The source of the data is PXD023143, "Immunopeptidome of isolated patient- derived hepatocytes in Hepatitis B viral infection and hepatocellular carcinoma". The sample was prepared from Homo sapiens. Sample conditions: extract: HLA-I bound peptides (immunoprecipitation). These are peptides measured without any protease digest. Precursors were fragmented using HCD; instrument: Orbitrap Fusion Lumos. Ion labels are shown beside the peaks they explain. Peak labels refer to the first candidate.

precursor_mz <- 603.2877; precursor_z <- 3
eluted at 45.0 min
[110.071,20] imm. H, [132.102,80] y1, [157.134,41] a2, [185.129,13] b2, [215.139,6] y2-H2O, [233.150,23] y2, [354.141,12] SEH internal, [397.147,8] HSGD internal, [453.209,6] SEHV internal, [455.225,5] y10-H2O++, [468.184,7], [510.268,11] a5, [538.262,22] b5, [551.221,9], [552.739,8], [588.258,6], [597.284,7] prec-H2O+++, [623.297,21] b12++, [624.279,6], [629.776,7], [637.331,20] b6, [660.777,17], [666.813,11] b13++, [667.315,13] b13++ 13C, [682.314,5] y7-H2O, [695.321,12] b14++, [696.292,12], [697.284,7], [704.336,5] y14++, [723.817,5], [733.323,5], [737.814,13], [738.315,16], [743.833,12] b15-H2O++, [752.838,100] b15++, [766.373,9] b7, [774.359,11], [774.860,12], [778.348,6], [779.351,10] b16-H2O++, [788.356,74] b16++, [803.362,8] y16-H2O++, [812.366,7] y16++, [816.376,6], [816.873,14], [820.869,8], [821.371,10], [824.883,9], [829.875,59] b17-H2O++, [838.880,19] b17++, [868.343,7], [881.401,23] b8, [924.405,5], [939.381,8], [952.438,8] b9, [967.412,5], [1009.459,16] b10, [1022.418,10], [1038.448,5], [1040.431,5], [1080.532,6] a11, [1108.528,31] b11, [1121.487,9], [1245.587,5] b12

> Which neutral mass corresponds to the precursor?
Mass (neutral) 1806.841 Da, computed as (m/z − 1.00728) × 3.

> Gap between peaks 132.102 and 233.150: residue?
The gap equals 101.048 and corresponds to threonine (T), which has a residue mass of 101.048.

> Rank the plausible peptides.
- AISEHVEDAGVHSGDATL	very strong

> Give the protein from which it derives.
Carbamoyl-phosphate synthase [ammonia], mitochondrial (CPS1, P31327), residues 1191 to 1208.

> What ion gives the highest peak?
What appears at m/z 752.838 is b15++, namely the first 15 residues (AISEHVEDAGVHSGD), charge 2+.

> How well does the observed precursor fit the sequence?
Error in ppm: +1.6 (calculated m/z 603.2867).

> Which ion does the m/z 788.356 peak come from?
Assignment for m/z 788.356: b16++, i.e. the first 16 residues (AISEHVEDAGVHSGDA), charge 2+.